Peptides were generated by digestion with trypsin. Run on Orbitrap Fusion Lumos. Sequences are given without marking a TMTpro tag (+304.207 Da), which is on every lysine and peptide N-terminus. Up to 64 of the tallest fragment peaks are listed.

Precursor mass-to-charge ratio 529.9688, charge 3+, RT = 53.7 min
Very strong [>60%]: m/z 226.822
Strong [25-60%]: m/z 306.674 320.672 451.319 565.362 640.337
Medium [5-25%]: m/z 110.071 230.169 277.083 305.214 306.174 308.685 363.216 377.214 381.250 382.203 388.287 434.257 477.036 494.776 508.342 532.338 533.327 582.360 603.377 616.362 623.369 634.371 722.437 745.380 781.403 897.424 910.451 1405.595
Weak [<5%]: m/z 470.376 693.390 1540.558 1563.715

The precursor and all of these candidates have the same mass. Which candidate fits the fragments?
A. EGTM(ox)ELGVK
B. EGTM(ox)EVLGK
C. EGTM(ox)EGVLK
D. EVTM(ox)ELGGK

The answer is D. Matched b and y ions stand at 2 for A, 3 for B, 2 for C and 8 for D.

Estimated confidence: very high
Peak labels:
565.362: y3
451.319: y1
508.342: y2
616.362: b3-18
910.451: b5
305.214: cleaved tag
434.257: b1
533.327: b2
634.371: b3
781.403: b4